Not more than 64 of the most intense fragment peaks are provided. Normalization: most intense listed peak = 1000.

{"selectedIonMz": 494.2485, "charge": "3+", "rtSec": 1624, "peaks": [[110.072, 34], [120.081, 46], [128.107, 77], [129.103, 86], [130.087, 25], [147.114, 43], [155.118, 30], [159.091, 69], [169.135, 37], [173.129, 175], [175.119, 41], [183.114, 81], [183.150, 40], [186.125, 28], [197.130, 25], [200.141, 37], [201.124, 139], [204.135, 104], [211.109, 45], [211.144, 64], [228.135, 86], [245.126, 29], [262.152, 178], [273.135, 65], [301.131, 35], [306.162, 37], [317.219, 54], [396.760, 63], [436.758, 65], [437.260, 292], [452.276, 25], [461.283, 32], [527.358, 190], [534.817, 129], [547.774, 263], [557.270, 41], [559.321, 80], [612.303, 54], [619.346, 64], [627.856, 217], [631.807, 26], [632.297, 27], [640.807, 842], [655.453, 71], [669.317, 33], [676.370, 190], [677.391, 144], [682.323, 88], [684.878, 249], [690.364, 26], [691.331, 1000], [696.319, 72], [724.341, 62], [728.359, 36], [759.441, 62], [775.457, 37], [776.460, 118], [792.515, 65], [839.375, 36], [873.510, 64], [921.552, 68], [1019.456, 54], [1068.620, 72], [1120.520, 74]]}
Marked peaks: {"imm F": 120.081, "imm W": 159.091, "a2": 173.129, "y1": 175.119, "b2-H2O": 183.114, "b2": 201.124, "y2-NH3": 245.126, "y2": 262.152, "y8^2": 547.774, "y10-H2O^2": 631.807, "y10-NH3^2": 632.297, "y10^2": 640.807, "y11-H2O^2": 682.323, "y11^2": 691.331, "y5": 724.341, "y6": 839.375}
Candidates, best first:
- VTGEVRDWFESR: 0.99
Modified residues: none; Elemental formula: C65H97N19O21; Bonds covered: 7 of 11; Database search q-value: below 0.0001; Protein match: ADP-ribosylglycohydrolase family protein (DVU_3282, Q725Z2); Location: 288-299; Taxon: Nitratidesulfovibrio vulgaris; Neutral mass: 1479.724 Da; Stretches of unproven order: G3-E4, V5-R6, W8-E10
Probably mixed in: LNWFEHKPLLGK/3 at m/z 494.62, with y1 147.114, y2 204.135, b2 228.135, y3 317.219, y5 527.358, y6 655.453, y7 792.515, y8 921.552, y9 1068.620

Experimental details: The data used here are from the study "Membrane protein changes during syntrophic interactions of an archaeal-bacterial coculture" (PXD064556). The study's record names Nitratidesulfovibrio vulgaris str. Hildenborough and Methanococcus maripaludis S2. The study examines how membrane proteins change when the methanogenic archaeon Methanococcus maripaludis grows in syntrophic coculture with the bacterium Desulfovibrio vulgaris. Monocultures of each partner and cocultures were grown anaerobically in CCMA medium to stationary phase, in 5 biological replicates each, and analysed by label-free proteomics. Sample conditions: material: whole cells; medium: CCMA medium, anaerobic, 37 °C; time: stationary phase. The protease used was trypsin. The instrument was Orbitrap Exploris 480, and the fragmentation method was HCD.